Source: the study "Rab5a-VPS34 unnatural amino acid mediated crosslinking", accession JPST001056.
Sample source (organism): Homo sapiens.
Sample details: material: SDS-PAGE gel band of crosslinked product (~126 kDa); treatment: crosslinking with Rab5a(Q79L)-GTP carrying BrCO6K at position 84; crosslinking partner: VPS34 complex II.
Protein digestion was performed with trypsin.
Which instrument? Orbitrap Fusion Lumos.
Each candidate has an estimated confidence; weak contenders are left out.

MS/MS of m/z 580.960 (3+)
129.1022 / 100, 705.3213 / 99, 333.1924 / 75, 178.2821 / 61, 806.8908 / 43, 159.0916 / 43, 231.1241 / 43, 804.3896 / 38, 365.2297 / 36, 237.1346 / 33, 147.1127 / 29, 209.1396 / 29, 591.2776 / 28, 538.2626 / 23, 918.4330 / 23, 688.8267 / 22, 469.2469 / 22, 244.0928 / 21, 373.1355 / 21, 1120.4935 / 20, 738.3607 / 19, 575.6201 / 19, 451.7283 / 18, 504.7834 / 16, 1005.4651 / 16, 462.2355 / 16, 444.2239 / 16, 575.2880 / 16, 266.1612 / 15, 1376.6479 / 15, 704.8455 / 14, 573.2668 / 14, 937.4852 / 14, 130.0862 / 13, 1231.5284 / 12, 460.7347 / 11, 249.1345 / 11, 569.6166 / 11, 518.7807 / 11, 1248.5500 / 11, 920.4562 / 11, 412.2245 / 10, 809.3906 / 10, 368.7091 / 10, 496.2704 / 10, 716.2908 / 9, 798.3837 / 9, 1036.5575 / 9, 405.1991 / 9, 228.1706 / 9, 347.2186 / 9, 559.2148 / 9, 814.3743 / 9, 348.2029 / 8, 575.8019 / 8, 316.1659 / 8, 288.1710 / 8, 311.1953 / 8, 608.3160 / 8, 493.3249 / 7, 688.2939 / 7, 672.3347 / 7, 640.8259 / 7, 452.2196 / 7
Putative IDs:
1) KHVKQDSNVNEEWK	0.99
Modified residues: none; Calculated mass: 1739.8591 Da; Protein: Phosphoinositide 3-kinase regulatory subunit 4 (PIK3R4, Q99570); Protein positions: 847-860
What each peak is: 147.1127 (y1), 333.1924 (y2), 462.2355 (y3), 591.2776 (y4), 705.3213 (y5), 804.3896 (y6), 918.4330 (y7), 1005.4651 (y8), 1120.4935 (y9), 1248.5500 (y10), 1376.6479 (y11), 688.8267 (y11^2+), 738.3607 (y12^2+), 806.8908 (y13^2+), 538.2626 (y13^3+), 266.1612 (b2), 365.2297 (b3), 493.3249 (b4), 311.1953 (b5^2+), 368.7091 (b6^2+), 412.2245 (b7^2+), 937.4852 (b8), 469.2469 (b8^2+), 1036.5575 (b9), 518.7807 (b9^2+), 575.8019 (b10^2+), 704.8455 (b12^2+), 129.1022 (y1-H2O), 130.0862 (y1-NH3), 316.1659 (y2-NH3), 444.2239 (y3-H2O), 573.2668 (y4-H2O), 688.2939 (y5-NH3), 1231.5284 (y10-NH3), 798.3837 (y13-NH3^2+), 249.1345 (b2-NH3), 347.2186 (b3-H2O), 348.2029 (b3-NH3), 920.4562 (b8-NH3), 460.7347 (b8-NH3^2+), 575.2880 (p-NH3^3+), 209.1396 (internal HV-CO), 228.1706 (internal VK), 237.1346 (internal HV), 244.0928 (internal QD), 373.1355 (internal NEE), 559.2148 (internal NEEW), 159.0916 (immonium W), 575.6201 (p-NH3^3+ M+1)